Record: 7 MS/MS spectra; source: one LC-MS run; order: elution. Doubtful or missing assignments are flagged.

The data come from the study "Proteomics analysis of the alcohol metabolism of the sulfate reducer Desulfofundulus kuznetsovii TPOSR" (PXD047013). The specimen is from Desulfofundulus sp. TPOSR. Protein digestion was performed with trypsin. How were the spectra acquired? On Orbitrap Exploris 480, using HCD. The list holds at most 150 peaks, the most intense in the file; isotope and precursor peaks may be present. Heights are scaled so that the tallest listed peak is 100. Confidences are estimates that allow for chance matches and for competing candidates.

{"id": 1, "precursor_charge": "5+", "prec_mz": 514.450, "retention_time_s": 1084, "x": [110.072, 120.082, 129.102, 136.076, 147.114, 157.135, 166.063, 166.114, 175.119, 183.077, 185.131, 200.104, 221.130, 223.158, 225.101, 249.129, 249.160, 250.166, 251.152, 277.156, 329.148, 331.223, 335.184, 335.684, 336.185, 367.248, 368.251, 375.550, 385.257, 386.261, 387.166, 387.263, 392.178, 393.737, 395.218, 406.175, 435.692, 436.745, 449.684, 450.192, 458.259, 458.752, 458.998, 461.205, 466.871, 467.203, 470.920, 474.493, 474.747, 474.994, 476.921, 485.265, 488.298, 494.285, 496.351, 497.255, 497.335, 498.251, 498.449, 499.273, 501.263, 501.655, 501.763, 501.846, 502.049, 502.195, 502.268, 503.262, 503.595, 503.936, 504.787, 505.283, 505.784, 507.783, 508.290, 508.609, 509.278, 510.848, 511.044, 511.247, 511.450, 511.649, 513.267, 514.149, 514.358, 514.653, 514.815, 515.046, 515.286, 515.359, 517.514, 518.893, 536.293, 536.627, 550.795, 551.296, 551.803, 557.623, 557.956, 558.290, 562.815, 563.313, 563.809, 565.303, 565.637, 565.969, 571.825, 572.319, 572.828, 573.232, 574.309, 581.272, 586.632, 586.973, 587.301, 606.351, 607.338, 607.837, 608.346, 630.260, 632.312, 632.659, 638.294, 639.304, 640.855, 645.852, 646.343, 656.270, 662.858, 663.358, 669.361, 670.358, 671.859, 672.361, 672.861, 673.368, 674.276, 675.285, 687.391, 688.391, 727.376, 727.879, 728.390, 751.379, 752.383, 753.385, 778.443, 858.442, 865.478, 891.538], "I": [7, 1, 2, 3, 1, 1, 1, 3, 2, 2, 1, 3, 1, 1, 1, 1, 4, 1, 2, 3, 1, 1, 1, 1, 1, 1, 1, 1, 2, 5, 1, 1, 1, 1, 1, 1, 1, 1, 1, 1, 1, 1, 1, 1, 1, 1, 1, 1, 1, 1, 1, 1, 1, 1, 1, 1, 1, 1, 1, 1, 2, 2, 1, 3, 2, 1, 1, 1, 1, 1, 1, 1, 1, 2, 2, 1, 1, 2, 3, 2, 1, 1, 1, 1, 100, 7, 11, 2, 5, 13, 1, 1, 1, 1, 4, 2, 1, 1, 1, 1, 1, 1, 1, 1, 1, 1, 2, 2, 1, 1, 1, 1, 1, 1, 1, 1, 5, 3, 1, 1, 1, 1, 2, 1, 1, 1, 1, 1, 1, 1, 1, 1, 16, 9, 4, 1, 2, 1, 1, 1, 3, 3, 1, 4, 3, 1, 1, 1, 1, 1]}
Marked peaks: 110.072 imm. H, 120.082 imm. F, 166.114 y2^2, 175.119 y1, 331.223 y2, 387.166 b3, 393.737 y7^2, 406.175 b7^2, 449.684 b8^2, 458.259 y8^2, 499.273 y9-17^2, 502.195 b4, 507.783 y9^2, 510.848 precursor-18^5, 511.044 precursor-17^5, 511.247 precursor-17^5+i, 511.450 precursor-17^5+2i, 511.649 precursor-17^5+3i, 518.893 b13^3, 557.623 y14^3, 557.956 y14^3+i, 558.290 y14^3+2i, 562.815 y10-18^2, 563.313 y10-17^2, 563.809 y10-17^2+i, 571.825 y10^2, 573.232 b5, 586.632 y15^3, 632.312 y16^3, 656.270 b6-18, 674.276 b6, 675.285 b6+i
ID: RDDDATHSPM[+15.9949]FHQVEGLAVDRR, 99%
Modifications: oxidation on M10 | Cleavages seen: 12 of 21 | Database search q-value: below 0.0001 | Source protein: Phenylalanine--tRNA ligase alpha subunit (pheS, A0A1M6F6U9) | Location: 199-220 | Order not shown by the fragments: R1-D3, P9-H12, G16-D20

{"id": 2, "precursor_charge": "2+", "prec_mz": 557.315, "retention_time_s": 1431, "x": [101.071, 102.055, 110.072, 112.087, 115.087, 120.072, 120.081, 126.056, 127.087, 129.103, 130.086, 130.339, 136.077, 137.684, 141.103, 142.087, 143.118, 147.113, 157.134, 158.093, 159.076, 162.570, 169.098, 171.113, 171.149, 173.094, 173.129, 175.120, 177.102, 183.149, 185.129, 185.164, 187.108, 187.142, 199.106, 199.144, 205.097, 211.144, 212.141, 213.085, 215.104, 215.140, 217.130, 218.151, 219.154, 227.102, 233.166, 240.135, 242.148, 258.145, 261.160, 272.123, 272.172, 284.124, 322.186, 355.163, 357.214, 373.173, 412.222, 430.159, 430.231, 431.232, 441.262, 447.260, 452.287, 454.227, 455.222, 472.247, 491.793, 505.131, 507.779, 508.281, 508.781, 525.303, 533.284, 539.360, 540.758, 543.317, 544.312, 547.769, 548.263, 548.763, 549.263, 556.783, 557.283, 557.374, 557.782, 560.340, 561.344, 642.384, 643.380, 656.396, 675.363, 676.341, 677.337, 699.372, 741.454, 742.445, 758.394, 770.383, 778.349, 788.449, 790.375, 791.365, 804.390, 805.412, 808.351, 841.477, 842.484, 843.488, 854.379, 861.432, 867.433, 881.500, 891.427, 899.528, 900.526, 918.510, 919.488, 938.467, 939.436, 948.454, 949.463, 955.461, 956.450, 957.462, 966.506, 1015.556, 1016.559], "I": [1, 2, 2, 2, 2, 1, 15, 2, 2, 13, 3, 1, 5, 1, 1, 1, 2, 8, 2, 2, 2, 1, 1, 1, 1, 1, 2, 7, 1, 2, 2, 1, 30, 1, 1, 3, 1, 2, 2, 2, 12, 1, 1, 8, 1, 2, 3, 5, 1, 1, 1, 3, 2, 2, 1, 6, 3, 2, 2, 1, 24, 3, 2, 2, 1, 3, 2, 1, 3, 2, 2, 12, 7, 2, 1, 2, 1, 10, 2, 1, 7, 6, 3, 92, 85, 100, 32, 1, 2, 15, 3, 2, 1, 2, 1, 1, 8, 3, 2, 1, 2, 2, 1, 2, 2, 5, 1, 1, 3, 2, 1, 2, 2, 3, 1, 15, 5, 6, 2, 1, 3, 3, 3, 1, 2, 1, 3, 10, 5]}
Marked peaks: 129.103 y1-18, 130.086 y1-17, 147.113 y1, 159.076 int. GT, 171.149 int. VV-28, 183.149 int. LP-28, 187.108 a2, 199.144 int. VV, 211.144 int. LP, 215.104 b2, 218.151 y2, 219.154 y2+i, 240.135 int. VGT-18, 258.145 int. VGT, 272.123 b3, 284.124 int. PDA, 355.163 b4-18, 357.214 int. VGTV, 373.173 b4, 412.222 y4-18, 430.231 y4, 431.232 y4+i, 441.262 y9-18^2, 454.227 b5-18, 472.247 b5, 525.303 y5-18, 543.317 y5, 642.384 y6, 741.454 y7, 899.528 y9, 900.526 y9+i
ID: DVGTVVLPDAK, 99%
Modifications: none | Cleavages seen: 8 of 10 | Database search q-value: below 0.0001 | Source protein: Cytidylate kinase (cmk, A0A1M6HHF0) | Location: 132-142 | Order not shown by the fragments: D1-V2, P8-D9

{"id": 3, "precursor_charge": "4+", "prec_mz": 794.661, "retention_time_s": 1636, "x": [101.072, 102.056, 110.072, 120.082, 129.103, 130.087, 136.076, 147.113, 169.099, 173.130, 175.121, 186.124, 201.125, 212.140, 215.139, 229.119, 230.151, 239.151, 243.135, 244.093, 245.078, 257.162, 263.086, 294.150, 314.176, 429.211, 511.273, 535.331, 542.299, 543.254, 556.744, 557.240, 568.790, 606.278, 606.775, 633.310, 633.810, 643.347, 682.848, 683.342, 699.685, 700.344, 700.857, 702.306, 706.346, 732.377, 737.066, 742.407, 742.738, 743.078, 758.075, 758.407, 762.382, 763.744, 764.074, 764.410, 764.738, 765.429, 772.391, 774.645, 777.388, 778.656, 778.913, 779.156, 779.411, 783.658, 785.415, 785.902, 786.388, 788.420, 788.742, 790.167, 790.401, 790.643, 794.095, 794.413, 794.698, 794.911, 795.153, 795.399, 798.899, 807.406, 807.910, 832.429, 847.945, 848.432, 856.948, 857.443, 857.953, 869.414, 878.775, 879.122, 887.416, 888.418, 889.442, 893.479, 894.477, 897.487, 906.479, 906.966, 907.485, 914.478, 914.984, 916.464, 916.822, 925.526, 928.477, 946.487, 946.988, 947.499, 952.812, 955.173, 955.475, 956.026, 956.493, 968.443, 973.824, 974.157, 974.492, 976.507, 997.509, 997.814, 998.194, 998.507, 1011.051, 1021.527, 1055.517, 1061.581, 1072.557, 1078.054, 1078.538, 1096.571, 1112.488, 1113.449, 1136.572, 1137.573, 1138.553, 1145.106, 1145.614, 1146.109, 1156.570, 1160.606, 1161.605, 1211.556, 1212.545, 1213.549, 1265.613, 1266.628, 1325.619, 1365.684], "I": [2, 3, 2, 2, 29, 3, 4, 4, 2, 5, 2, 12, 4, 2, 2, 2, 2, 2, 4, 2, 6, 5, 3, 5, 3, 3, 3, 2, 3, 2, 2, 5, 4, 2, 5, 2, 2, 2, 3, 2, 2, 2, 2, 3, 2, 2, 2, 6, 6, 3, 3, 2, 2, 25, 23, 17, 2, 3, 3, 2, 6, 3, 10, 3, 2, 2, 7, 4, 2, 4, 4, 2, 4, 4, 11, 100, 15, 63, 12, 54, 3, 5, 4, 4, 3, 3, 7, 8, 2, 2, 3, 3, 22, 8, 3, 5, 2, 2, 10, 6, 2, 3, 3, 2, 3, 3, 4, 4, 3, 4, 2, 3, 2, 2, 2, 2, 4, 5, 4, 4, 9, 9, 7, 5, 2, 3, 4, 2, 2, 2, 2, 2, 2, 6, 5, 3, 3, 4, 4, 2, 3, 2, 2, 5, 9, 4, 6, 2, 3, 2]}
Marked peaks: 101.072 imm. Q, 102.056 imm. E, 120.082 b3-18^2, 129.103 y1-18, 130.087 y1-17, 147.113 y1, 169.099 b2-17, 173.130 int. TV-28, 186.124 b2, 201.125 int. TV, 215.139 int. IT, 229.119 int. DI, 230.151 y2-64, 239.151 b3-18, 244.093 int. DQ, 245.078 int. ED, 257.162 b3, 294.150 y2, 429.211 b5, 511.273 y8^2, 535.331 y4, 542.299 b6, 568.790 y9^2, 633.310 y10^2, 633.810 y10^2+i, 643.347 b7, 682.848 y11^2, 700.344 b14^2, 732.377 y12^2, 763.744 y20^3, 764.074 y20^3+i, 764.410 y20^3+2i, 764.738 y20^3+3i, 772.391 b8, 778.656 precursor-64^4, 778.913 precursor-64^4+i, 779.156 precursor-64^4+2i, 779.411 precursor-64^4+3i, 790.167 precursor-18^4, 790.401 precursor-17^4, 798.899 b16-17^2, 807.406 b16^2, 807.910 b16^2+i, 832.429 y14^2, 847.945 b17-18^2, 848.432 b17-17^2, 856.948 b17^2, 857.443 b17^2+i, 869.414 b9-18, 878.775 y23^3, 887.416 b9, 888.418 b9+i, 893.479 y7, 894.477 y7+i, 897.487 b18-18^2, 906.479 b18^2, 916.464 y24^3, 946.487 y16^2, 946.988 y16^2+i, 956.026 b19^2, 973.824 y26^3, 974.157 y26^3+i, 974.492 y26^3+2i, 997.509 y27^3, 1021.527 y8, 1055.517 b11, 1078.054 b21^2, 1096.571 y19^2, 1136.572 y9, 1137.573 y9+i, 1138.553 b12-18, 1145.106 y20^2, 1145.614 y20^2+i, 1146.109 y20^2+2i, 1156.570 b12, 1265.613 y10, 1365.684 y24-17^2
ID: GKAGDITEDPATKDLTVVVEDQETQKLM[+15.9949]K, 99%
Modifications: oxidation on M28 | Cleavages seen: 23 of 28 | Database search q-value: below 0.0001 | Source protein: Quinone-modifying oxidoreductase subunit QmoA (SAMN02745219_03059, A0A1M6L541) | Location: 312-340 | Order not shown by the fragments: G1-K2, G4-D5, E23-Q25, K26-L27

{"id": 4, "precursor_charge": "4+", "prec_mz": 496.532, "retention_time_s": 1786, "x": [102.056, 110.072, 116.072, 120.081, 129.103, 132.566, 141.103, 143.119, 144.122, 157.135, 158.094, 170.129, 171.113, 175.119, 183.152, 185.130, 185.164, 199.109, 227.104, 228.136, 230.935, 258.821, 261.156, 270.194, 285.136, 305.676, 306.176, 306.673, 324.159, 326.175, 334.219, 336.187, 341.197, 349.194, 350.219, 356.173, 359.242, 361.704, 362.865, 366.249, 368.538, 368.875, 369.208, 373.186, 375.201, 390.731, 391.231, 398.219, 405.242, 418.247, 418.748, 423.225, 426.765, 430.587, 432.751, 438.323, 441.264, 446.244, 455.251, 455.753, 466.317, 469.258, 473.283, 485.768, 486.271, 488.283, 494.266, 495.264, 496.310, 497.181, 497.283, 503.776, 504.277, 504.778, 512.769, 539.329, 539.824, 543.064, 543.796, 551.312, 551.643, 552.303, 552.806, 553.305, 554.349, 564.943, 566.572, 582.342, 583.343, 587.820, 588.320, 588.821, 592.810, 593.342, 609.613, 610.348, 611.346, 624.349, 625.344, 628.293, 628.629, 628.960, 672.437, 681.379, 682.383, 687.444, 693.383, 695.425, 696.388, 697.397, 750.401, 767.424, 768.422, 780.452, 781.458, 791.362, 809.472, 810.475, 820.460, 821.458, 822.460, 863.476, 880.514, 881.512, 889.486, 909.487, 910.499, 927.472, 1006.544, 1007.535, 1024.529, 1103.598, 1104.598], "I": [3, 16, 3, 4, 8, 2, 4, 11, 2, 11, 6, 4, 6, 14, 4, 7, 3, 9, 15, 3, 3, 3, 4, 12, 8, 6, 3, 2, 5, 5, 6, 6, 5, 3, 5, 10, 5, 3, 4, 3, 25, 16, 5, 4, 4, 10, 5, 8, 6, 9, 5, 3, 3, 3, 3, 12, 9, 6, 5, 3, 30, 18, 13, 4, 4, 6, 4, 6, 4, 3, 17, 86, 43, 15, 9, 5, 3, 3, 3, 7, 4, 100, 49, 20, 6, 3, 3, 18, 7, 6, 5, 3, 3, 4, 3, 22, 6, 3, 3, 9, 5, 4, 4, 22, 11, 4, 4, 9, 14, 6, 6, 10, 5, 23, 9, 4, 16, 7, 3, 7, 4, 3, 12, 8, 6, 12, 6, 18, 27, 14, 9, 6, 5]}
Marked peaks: 102.056 imm. E, 110.072 imm. H, 120.081 imm. F, 143.119 int. VA-28, 144.122 int. VA-28+i, 157.135 a2, 158.094 y1-17, 171.113 int. VA, 175.119 y1, 185.130 b2, 199.109 int. PE-28, 227.104 int. PE, 228.136 int. LN, 285.136 int. FH, 305.676 y5^2, 306.176 y5^2+i, 324.159 int. PPE, 326.175 int. PEV, 336.187 y9^3, 341.197 y6^2, 356.173 int. AFH, 359.242 y3, 368.538 y10^3, 368.875 y10^3+i, 369.208 y10^3+2i, 390.731 y7^2, 391.231 y7^2+i, 398.219 int. FHL, 405.242 b7^2, 423.225 int. PPEV, 441.264 a4, 446.244 y8-18^2, 455.251 y8^2, 455.753 y8^2+i, 469.258 b4, 473.283 y4, 494.266 int. PPEVA, 503.776 y9^2, 504.277 y9^2+i, 504.778 y9^2+2i, 543.796 y10-17^2, 551.312 y15^3, 551.643 y15^3+i, 552.303 y10^2, 552.806 y10^2+i, 553.305 y10^2+2i, 554.349 a5, 582.342 b5, 583.343 b5+i, 587.820 y11^2, 588.320 y11^2+i, 588.821 y11^2+2i, 610.348 y5, 611.346 y5+i, 681.379 y6, 682.383 y6+i, 695.425 b6, 780.452 y7, 781.458 y7+i, 809.472 b7, 810.475 b7+i, 863.476 b8-17, 880.514 b8, 881.512 b8+i, 909.487 y8, 1006.544 y9, 1103.598 y10, 1104.598 y10+i
ID: LAFHLLNAPPEVAHNLAR, 99%
Modifications: none | Cleavages seen: 15 of 17 | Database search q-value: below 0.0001 | Source protein: Recombination protein RecR (recR, A0A1M6HTX5) | Location: 29-46 | Order not shown by the fragments: L1-A2, L16-A17

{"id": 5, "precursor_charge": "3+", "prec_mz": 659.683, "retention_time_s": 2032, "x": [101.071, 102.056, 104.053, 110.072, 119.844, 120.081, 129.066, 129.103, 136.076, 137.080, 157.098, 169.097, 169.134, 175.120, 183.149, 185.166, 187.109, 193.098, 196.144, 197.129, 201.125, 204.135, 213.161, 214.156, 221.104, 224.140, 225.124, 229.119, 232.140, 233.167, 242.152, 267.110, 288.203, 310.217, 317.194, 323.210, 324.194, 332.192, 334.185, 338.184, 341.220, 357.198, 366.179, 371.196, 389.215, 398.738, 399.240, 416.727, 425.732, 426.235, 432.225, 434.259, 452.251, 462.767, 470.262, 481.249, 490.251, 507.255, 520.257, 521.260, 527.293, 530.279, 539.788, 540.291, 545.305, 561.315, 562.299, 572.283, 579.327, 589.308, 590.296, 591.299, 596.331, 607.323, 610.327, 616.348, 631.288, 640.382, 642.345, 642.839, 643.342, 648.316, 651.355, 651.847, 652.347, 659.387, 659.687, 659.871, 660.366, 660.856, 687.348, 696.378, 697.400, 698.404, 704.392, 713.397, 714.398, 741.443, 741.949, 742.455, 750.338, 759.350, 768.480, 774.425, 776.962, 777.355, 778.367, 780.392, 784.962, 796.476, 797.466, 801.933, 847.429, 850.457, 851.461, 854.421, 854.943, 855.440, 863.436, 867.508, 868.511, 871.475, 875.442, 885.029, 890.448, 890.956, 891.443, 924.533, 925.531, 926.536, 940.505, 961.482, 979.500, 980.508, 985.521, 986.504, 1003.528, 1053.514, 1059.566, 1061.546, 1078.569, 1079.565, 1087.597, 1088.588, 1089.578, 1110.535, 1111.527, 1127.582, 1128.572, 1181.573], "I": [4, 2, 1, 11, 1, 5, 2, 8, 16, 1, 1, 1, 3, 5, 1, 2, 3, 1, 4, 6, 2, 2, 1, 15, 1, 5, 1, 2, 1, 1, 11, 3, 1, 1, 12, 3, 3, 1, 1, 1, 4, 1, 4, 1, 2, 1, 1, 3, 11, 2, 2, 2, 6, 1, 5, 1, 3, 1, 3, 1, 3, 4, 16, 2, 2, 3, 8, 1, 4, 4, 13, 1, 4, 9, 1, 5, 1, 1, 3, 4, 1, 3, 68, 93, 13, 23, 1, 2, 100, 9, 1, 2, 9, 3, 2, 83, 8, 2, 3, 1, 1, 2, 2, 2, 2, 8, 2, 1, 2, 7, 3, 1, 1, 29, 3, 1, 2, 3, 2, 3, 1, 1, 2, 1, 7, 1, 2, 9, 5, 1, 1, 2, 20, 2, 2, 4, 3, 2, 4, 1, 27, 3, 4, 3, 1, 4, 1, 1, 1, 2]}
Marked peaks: 101.071 imm. Q, 102.056 imm. E, 104.053 imm. M, 136.076 imm. Y, 137.080 imm. Y+i, 187.109 y2-17, 204.135 y2, 332.192 y4, 389.215 y5, 398.738 b7^2, 399.240 b7^2+i, 434.259 b8^2, 462.767 b9^2, 520.257 y6, 521.260 y6+i, 527.293 b4, 631.288 y7-17, 640.382 b5, 648.316 y7, 659.687 precursor^3, 697.400 b6, 698.404 b6+i, 759.350 y8-18, 768.480 a7, 777.355 y8, 796.476 b7, 854.421 y17^2, 867.508 b8, 868.511 b8+i, 890.448 y9, 924.533 b9, 925.531 b9+i, 926.536 b9+2i, 1053.514 y10, 1087.597 b10, 1110.535 y11, 1181.573 y12
ID: RLQELGVAGYLEQMGGAKG, 90%
Modifications: none | Cleavages seen: 14 of 18 | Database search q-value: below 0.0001 | Source protein: N5-carboxyaminoimidazole ribonucleotide mutase (purE, A0A1M6IVV6) | Location: 159-177 | Order not shown by the fragments: R1-L2, Q3-E4, G16-A17, K18-G19

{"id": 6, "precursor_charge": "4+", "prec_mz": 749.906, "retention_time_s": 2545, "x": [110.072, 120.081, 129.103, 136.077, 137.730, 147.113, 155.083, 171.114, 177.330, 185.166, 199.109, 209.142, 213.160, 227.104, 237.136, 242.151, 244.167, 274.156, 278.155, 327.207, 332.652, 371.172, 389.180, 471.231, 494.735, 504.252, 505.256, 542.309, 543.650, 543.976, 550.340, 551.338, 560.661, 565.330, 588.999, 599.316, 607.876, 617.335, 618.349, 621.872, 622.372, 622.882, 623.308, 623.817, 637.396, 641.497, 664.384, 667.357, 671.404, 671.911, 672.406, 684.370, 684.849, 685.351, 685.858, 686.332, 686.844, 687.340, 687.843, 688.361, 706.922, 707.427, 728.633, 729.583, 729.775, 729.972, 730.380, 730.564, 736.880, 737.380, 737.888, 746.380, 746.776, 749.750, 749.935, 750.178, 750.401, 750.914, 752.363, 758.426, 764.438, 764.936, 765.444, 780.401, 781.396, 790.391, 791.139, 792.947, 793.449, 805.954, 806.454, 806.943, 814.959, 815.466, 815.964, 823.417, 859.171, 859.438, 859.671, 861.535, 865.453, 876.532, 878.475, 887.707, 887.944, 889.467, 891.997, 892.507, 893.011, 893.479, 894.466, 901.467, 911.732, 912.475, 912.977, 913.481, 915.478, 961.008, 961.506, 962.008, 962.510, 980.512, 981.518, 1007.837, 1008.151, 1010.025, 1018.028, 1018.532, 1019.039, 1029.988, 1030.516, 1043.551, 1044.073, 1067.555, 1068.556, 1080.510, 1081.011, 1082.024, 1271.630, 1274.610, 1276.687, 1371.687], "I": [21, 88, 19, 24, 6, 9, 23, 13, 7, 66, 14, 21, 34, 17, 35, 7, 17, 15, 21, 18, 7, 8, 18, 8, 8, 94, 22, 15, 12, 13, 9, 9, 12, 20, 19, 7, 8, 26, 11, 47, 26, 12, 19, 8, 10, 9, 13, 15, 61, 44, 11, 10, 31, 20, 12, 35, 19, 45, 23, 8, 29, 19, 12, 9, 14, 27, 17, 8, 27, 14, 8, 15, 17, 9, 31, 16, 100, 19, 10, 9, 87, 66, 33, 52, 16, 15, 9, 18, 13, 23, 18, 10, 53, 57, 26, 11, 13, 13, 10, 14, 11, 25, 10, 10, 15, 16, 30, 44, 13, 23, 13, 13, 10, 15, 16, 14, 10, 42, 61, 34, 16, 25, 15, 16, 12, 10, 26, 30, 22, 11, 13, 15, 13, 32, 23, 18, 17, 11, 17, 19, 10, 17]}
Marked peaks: 110.072 imm. H, 120.081 imm. F, 129.103 y1-18, 136.077 imm. Y, 147.113 y1, 155.083 int. PG, 171.114 int. GL, 185.166 int. LV-28, 199.109 int. TP, 209.142 a2, 213.160 int. LV, 227.104 int. PE, 237.136 b2, 278.155 y2, 327.207 int. GGLV, 389.180 y3-18, 471.231 int. LPEM, 504.252 y4, 505.256 y4+i, 543.650 b16^3, 565.330 b11^2, 599.316 y5-18, 617.335 y5, 621.872 b12^2, 622.372 b12^2+i, 671.404 b13^2, 671.911 b13^2+i, 684.849 y12^2, 685.351 y12^2+i, 685.858 y12^2+2i, 706.922 b14^2, 707.427 b14^2+i, 764.438 b15^2, 764.936 b15^2+i, 765.444 b15^2+2i, 780.401 y6, 805.954 b16-18^2, 806.454 b16-18^2+i, 814.959 b16^2, 815.466 b16^2+i, 815.964 b16^2+2i, 861.535 b7, 891.997 b18^2, 893.479 y7, 980.512 y8, 981.518 y8+i, 1043.551 b21-18^2, 1044.073 b21-17^2, 1067.555 y9, 1068.556 y9+i, 1271.630 y11
ID: HVELLRLPGGGLVADTPGFSSLYLPEMK, 99%
Modifications: none | Cleavages seen: 18 of 27 | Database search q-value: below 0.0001 | Source protein: Small ribosomal subunit biogenesis GTPase RsgA (rsgA, A0A1M6BNR6) | Location: 200-227 | Order not shown by the fragments: H1-V2, E3-L7, P8-G11, P25-E26

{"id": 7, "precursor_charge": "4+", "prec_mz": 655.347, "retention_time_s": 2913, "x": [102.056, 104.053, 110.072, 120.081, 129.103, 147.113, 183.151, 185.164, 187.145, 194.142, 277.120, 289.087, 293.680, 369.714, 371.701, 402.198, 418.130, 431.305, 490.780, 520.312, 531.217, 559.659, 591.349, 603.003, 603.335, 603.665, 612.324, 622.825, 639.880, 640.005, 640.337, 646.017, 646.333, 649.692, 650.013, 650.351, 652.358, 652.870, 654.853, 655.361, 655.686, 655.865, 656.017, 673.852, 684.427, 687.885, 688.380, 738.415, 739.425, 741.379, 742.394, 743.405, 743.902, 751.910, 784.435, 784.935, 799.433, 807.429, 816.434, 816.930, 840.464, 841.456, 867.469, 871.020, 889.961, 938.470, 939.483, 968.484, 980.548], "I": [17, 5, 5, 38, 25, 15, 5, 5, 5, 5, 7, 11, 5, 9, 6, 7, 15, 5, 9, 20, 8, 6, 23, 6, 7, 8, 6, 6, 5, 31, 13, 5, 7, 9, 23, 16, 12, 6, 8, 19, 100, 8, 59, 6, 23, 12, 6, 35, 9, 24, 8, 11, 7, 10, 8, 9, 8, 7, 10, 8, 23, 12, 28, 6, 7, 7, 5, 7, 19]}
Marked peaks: 102.056 imm. E, 104.053 imm. M, 120.081 imm. F, 129.103 y1-18, 147.113 y1, 402.198 b4, 612.324 b6, 652.358 y11^2, 684.427 y6, 687.885 y12^2, 741.379 b7, 743.405 y13-17^2, 743.902 y13-17^2+i, 751.910 y13^2, 784.435 y14-64^2, 784.935 y14-64^2+i, 807.429 y14-18^2, 816.434 y14^2, 816.930 y14^2+i, 840.464 b8, 889.961 y15^2
ID: TGKDPLEVFEQAMKNVM[+15.9949]PVLEVK, 60%; else TGKDPLEVFEQAM[+15.9949]KNVMPVLEVK, 30%
Too few site-determining ions to place the modification firmly.
Source protein: Small ribosomal subunit protein uS7 (rpsG, A0A1M6LYQ8) | Location: 54-76